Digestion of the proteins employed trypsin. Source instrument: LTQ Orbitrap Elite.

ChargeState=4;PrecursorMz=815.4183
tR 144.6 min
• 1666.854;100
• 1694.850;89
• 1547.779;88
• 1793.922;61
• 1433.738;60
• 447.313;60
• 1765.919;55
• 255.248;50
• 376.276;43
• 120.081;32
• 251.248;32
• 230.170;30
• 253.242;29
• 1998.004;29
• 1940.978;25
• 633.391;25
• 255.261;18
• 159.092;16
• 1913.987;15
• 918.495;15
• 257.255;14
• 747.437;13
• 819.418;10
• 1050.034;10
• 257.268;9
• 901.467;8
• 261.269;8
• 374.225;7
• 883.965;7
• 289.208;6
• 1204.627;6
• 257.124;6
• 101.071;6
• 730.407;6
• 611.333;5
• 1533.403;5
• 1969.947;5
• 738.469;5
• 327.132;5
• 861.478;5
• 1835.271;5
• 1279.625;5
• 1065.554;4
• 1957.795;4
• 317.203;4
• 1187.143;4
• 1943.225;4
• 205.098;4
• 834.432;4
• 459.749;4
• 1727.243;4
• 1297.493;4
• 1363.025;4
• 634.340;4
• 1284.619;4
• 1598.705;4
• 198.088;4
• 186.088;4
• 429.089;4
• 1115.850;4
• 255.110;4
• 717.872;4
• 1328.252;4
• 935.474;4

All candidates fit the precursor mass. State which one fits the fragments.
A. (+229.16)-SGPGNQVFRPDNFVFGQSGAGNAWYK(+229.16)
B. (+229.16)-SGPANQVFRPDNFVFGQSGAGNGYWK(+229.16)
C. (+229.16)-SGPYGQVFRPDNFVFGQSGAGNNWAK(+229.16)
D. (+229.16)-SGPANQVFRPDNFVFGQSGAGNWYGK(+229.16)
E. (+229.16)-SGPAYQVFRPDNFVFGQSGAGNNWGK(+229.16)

(+229.16)-SGPYGQVFRPDNFVFGQSGAGNNWAK(+229.16), listed as C. Tally of matched b and y ions: 3 for A, 3 for B, 19 for C, 3 for D and 3 for E.

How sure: 99%
Assigned peaks: 376.276 [y1], 447.313 [y2], 633.391 [y3], 747.437 [y4], 861.478 [y5], 459.749 [y6^2], 317.203 [b1], 374.225 [b2], 634.340 [b4], 819.418 [b6], 918.495 [b7], 1065.554 [b8], 611.333 [b9^2], 1433.738 [b11], 1547.779 [b12], 1694.850 [b13], 1793.922 [b14], 1940.978 [b15], 1998.004 [b16], 730.407 [y4-17], 901.467 [b7-17], 1204.627 [b9-17], 289.208 [a1], 1666.854 [a13], 1765.919 [a14], 186.088 [internal GQ], 205.098 [internal FG], 327.132 [internal PDN], 101.071 [immonium Q], 120.081 [immonium F], 159.092 [immonium W], 230.170 [cleaved tag]